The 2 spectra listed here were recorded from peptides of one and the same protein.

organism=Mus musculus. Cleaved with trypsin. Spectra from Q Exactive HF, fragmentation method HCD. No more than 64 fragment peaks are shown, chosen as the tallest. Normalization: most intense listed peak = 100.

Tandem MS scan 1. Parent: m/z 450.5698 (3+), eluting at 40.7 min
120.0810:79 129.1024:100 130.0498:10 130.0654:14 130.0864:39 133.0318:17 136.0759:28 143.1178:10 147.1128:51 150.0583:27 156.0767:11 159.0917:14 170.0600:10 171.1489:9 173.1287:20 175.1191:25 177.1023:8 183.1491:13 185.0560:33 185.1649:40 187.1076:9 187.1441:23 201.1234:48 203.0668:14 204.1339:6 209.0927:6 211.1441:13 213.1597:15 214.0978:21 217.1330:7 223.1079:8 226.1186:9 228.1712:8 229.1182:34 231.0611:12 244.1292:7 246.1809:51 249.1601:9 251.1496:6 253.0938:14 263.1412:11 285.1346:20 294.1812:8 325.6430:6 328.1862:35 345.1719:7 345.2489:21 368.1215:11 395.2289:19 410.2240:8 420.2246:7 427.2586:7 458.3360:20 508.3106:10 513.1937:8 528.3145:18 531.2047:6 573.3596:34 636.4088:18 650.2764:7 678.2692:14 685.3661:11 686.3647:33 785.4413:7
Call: DDDKGFVDLVVK, near certain
Marked peaks:
147.1128	y1
246.1809	y2
345.2489	y3
173.1287	y3^2
458.3360	y4
573.3596	y5
231.0611	b2
531.2047	b5
678.2692	b6
129.1024	y1-H2O
130.0864	y1-NH3
228.1712	y2-H2O
513.1937	b5-H2O
203.0668	a2
650.2764	a6
328.1862	internal VDL
120.0810	Imm-F

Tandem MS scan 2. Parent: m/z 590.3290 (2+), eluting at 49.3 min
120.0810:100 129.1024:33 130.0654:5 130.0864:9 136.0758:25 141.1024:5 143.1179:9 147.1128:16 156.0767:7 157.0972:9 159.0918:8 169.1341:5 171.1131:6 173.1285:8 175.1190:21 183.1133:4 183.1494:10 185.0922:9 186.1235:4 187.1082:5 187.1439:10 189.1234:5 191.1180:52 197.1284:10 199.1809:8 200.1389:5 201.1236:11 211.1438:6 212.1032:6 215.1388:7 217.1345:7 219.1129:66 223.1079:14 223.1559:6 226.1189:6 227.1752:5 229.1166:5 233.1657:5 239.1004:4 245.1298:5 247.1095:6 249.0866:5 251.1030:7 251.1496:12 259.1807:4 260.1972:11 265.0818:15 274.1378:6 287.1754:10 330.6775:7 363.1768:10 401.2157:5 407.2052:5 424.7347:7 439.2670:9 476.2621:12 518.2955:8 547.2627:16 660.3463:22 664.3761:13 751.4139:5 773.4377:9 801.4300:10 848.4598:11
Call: FALPSPQHILG, near certain
Marked peaks:
189.1234	y2
439.2670	y4
664.3761	y6
751.4139	y7
848.4598	y8
424.7347	y8^2
219.1129	b2
171.1131	y2-H2O
191.1180	a2
363.1768	internal PQH
476.2621	internal PQHI
547.2627	internal PSPQH
660.3463	internal PSPQHI
120.0810	Imm-F

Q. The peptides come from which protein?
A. NADH-cytochrome b5 reductase 3 (Cyb5r3, Q9DCN2).

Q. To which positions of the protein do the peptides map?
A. FALPSPQHILG (62-72), DDDKGFVDLVVK (100-111).

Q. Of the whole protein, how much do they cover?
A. They account for 23 of the protein's 301 residues (8%).